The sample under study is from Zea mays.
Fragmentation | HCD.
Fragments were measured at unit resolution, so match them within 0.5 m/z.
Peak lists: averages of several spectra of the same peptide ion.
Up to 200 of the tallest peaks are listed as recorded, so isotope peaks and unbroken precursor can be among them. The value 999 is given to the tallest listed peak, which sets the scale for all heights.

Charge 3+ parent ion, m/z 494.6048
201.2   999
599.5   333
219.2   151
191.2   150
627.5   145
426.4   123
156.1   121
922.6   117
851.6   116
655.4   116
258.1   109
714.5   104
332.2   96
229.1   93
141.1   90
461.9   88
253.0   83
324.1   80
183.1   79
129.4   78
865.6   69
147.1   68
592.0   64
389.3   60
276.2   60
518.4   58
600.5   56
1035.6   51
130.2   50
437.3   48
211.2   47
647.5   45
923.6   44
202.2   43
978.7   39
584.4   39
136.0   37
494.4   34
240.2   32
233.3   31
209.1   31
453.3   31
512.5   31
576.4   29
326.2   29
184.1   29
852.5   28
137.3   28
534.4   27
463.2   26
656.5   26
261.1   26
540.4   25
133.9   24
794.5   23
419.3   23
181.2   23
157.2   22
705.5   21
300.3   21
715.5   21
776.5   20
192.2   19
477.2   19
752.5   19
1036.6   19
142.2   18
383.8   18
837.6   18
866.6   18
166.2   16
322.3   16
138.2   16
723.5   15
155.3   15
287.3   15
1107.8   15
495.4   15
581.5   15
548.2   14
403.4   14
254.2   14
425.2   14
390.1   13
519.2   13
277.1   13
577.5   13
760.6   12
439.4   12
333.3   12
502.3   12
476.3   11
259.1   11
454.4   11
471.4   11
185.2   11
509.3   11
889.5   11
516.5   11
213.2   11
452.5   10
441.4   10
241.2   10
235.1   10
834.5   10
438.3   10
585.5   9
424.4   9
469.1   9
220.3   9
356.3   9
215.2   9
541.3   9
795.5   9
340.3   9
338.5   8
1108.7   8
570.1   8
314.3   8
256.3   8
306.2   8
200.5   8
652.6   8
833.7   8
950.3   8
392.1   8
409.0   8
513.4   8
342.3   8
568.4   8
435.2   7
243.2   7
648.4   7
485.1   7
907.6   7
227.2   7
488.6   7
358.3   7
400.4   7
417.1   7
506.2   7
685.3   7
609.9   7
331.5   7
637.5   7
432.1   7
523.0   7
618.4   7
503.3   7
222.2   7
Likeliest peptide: DIAFLAHDPLIEK
Confidence: firm, 99%
Mods: none | Calculated mass: 1480.7926 Da | Explained intensity: 49%
Assigned peaks:
* 147.1 = y1
* 276.2 = y2
* 389.3 = y3
* 599.5 = y5
* 714.5 = y6
* 851.6 = y7
* 426.4 = y7²⁺
* 922.6 = y8
* 461.9 = y8²⁺
* 1035.6 = y9
* 518.4 = y9²⁺
* 592.0 = y10²⁺
* 627.5 = y11²⁺
* 229.1 = b2
* 258.1 = y2-H2O
* 211.2 = b2-H2O
* 201.2 = a2
* 390.1 = y3 13C
* 600.5 = y5 13C
* 715.5 = y6 13C
* 852.5 = y7 13C
* 923.6 = y8 13C
* 1036.6 = y9 13C